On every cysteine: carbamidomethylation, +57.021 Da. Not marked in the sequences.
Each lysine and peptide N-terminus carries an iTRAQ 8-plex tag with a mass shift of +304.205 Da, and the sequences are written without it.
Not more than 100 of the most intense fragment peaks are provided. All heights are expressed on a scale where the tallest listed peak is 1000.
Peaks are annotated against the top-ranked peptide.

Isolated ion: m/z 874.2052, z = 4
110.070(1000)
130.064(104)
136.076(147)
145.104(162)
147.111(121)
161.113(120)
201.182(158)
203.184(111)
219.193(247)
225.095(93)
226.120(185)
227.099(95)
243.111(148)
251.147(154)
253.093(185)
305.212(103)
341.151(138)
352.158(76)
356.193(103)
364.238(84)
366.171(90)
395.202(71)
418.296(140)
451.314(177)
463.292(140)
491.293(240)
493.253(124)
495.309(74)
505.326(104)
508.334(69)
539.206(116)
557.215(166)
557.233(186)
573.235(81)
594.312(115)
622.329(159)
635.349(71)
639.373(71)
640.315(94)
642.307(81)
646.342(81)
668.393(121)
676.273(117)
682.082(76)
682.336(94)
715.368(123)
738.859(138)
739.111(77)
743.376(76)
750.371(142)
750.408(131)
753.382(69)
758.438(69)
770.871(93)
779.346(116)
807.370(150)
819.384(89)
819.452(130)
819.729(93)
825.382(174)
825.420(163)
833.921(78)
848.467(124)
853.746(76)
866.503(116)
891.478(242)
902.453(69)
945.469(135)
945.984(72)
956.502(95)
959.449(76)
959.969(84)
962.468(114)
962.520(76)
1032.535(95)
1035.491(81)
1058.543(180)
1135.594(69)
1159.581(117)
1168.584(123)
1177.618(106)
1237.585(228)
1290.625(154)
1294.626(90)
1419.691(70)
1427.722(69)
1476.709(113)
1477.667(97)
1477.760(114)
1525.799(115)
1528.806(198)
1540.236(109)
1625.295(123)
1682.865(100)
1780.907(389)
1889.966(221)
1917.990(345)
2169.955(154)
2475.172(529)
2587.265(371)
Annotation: 110.070 = immonium H; 305.212 = intact tag; 352.158 = internal VHD; 356.193 = internal LNQ; 463.292 = a1; 491.293 = b1; 493.253 = internal HLNQ; 557.215 = internal PQDTD; 594.312 = b12^3; 622.329 = b2; 715.368 = b9^2; 753.382 = b16^3; 962.468 = b5; 1237.585 = b18^2; 1427.722 = y25-H2O^2; 1528.806 = b10; 1540.236 = b23^2; 1625.295 = b25^2; 1780.907 = b12; 1889.966 = a13; 1917.990 = b13; 2587.265 = b19
Top candidate: WMQPDRPTLVHDHPQDTDLHLNQLGLL
Confidence in the match: strong
Formula: C148[13C]7H241N44[15N]O45S
Calculated monoisotopic mass: 3492.7879 Da
Mass error: +1.1 ppm
Residues the ladder does not order: Q3-D5, R6-L9, H11-D12, P14-D16, T17-D18, H20-Q23, L24-G25

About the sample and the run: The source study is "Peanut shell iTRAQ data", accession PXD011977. The sample was obtained from Arachis hypogaea. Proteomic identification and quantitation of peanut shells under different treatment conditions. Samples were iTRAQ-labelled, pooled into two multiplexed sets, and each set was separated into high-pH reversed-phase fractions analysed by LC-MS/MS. The sample: run type: fraction series; material: shell; extract: high-pH reversed-phase peptide fraction; itraq channels: mixed treatment conditions. Protease for the digest: trypsin. The peptides were measured on TripleTOF 5600.